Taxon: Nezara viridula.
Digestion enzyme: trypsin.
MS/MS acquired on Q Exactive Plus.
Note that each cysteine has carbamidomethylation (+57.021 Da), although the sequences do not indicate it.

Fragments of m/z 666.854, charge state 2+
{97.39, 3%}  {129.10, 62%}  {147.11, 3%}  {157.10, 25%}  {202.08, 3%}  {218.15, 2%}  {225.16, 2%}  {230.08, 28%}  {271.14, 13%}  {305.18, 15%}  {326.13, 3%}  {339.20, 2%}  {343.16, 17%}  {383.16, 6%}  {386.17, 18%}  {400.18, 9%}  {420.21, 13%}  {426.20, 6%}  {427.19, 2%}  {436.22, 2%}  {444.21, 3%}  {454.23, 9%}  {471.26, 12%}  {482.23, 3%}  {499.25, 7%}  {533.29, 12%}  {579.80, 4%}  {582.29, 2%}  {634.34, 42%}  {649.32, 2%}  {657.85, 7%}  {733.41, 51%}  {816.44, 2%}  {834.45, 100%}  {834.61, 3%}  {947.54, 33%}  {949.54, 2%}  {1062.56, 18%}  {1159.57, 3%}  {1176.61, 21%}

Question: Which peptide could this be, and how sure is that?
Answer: GVNDLTVTLDSAK
Confidence in the match: 99%

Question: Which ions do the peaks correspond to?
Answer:
147.11 y(1)
218.15 y(2)
305.18 y(3)
420.21 y(4)
533.29 y(5)
634.34 y(6)
733.41 y(7)
834.45 y(8)
947.54 y(9)
1062.56 y(10)
1176.61 y(11)
157.10 b(2)
271.14 b(3)
386.17 b(4)
499.25 b(5)
816.44 y(8)-H2O
1159.57 y(11)-NH3
579.80 y(11)-H2O²⁺
482.23 b(5)-NH3
582.29 b(6)-H2O
129.10 a(2)
471.26 a(5)
657.85 parent-H2O²⁺
202.08 internal ND-CO
230.08 internal ND
343.16 internal NDL
444.21 internal NDLT

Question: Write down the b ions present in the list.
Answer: b2, b3, b4 and b5.

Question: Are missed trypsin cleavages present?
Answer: The peptide contains none.

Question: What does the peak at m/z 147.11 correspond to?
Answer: What appears at m/z 147.11 is y(1), namely the last residue (K), charge 1+.